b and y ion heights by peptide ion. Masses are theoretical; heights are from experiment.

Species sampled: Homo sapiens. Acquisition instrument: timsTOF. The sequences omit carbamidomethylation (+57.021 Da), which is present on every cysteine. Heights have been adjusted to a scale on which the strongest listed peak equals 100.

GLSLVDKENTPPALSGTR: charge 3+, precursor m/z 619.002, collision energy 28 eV
'399.73' '54' "y8^2"
'420.22' '62' "y4"
'450.25' '46' "y9^2"
'507.27' '37' "y10^2"
'533.30' '24' "y5"
'585.32' '24' "b6"
'604.34' '32' "y6"
'701.39' '37' "y7"
'742.89' '45' "y14^2"
'798.45' '100' "y8"
'799.43' '58' "y15^2"
'842.46' '57' "b8"
'842.95' '37' "y16^2"
'1013.54' '23' "y10"
'1057.55' '12' "b10"

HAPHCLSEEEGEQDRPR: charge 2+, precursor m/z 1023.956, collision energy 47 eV
'428.27' '100' "y3"
'671.36' '59' "y5"
'1190.49' '50' "b10"
'1331.58' '23' "y11"
'1619.64' '23' "b14"

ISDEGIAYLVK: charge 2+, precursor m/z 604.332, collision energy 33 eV
'246.18' '22' "y2"
'316.15' '31' "b3"
'359.27' '68' "y3"
'502.21' '25' "b5"
'522.33' '31' "y4"
'593.37' '58' "y5"
'615.30' '3' "b6"
'686.34' '23' "b7"
'706.45' '20' "y6"
'763.47' '97' "y7"
'849.40' '21' "b8"
'892.51' '40' "y8"
'962.48' '6' "b9"
'1007.54' '100' "y9"
'1061.55' '3' "b10"
'1094.57' '87' "y10"

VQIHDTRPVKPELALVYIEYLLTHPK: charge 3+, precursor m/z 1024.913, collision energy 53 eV
'381.22' '90' "y3"
'478.28' '54' "b4"
'587.84' '81' "b10^2"
'593.30' '56' "b5"
'595.36' '62' "y5"
'636.36' '100' "b11^2"
'708.44' '35' "y6"
'757.43' '76' "b13^2"
'792.95' '42' "b14^2"
'849.49' '39' "b15^2"
'871.50' '43' "y7"
'899.02' '33' "b16^2"
'950.03' '57' "y16^2"
'980.55' '41' "b17^2"
'1037.10' '45' "b18^2"
'1046.57' '38' "b9"
'1101.62' '55' "b19^2"
'1113.63' '67' "y9"
'1174.67' '41' "b10"
'1276.69' '72' "y10"
'1298.23' '42' "y22^2"
'1488.85' '42' "y12"

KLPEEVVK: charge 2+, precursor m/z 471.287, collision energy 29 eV
'242.19' '14' "b2"
'345.25' '19' "y3"
'468.28' '11' "b4"
'474.29' '41' "y4"
'597.32' '10' "b5"
'603.33' '11' "y5"
'696.39' '8' "b6"
'700.39' '100' "y6"
'795.46' '25' "b7"
'813.47' '41' "y7"

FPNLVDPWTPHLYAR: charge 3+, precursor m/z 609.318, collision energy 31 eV
'245.13' '5' "b2"
'330.18' '53' "y5^2"
'359.17' '43' "b3"
'378.71' '52' "y6^2"
'409.22' '78' "y3"
'472.26' '82' "b4"
'522.27' '68' "y8^2"
'522.30' '47' "y4"
'570.80' '92' "y9^2"
'571.32' '27' "b5"
'628.31' '29' "y10^2"
'652.82' '61' "b11^2"
'659.36' '52' "y5"
'677.85' '35' "y11^2"
'686.35' '78' "b6"
'734.39' '30' "y12^2"
'756.42' '100' "y6"
'791.41' '52' "y13^2"
'826.42' '6' "b14^2"
'857.46' '76' "y7"
'969.48' '30' "b8"
'1043.54' '5' "y8"
'1070.53' '33' "b9"
'1140.59' '5' "y9"

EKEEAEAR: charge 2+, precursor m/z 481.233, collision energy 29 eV
'246.16' '45' "y2"
'387.19' '44' "b3"
'446.24' '70' "y4"
'516.23' '46' "b4"
'575.28' '50' "y5"
'704.32' '95' "y6"
'716.31' '100' "b6"
'832.42' '68' "y7"

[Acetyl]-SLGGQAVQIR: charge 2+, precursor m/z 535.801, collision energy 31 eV
'288.20' '66' "y2"
'300.16' '45' "b3"
'357.18' '72' "b4"
'485.24' '39' "b5"
'586.37' '45' "y5"
'714.43' '100' "y6"
'771.45' '43' "y7"
'828.47' '97' "y8"

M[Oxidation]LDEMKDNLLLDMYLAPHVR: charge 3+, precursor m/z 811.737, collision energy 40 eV
'346.71' '42' "y6^2"
'411.25' '47' "y3"
'428.25' '50' "y7^2"
'493.77' '44' "y8^2"
'497.20' '41' "b8^2"
'505.20' '24' "b4"
'508.30' '100' "y4"
'551.28' '53' "y9^2"
'553.75' '51' "b9^2"
'579.34' '76' "y5"
'610.29' '76' "b10^2"
'636.24' '49' "b5"
'666.83' '78' "b11^2"
'692.42' '93' "y6"
'724.34' '100' "b12^2"
'855.48' '7' "y7"
'899.49' '47' "y15^2"
'986.52' '36' "y8"
'993.40' '23' "b8"
'1101.55' '5' "y9"
'1106.49' '12' "b9"
'1214.64' '34' "y10"
'1332.65' '16' "b11"
'1447.68' '39' "b12"

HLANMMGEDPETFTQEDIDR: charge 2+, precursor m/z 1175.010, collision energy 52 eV
'322.19' '50' "b3"
'403.23' '67' "y3"
'567.27' '49' "b5"
'698.31' '100' "b6"
'884.38' '60' "b8"
'999.40' '13' "b9"
'1124.52' '14' "y9"
'1350.62' '61' "y11"

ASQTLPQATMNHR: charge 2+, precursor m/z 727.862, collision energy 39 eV
'388.18' '100' "b4"
'426.22' '42' "y3"
'501.27' '24' "b5"
'557.26' '57' "y4"
'658.31' '64' "y5"
'797.42' '65' "b8"
'857.40' '38' "y7"
'954.46' '79' "y8"
'1067.54' '58' "y9"
'1168.59' '58' "y10"

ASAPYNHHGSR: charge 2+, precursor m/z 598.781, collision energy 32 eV
'262.15' '38' "y2"
'319.17' '35' "y3"
'456.23' '93' "y4"
'490.23' '100' "b5"
'593.29' '90' "y5"
'707.33' '70' "y6"
'741.33' '66' "b7"
'870.40' '54' "y7"
'878.39' '27' "b8"
'967.45' '75' "y8"
'1038.49' '57' "y9"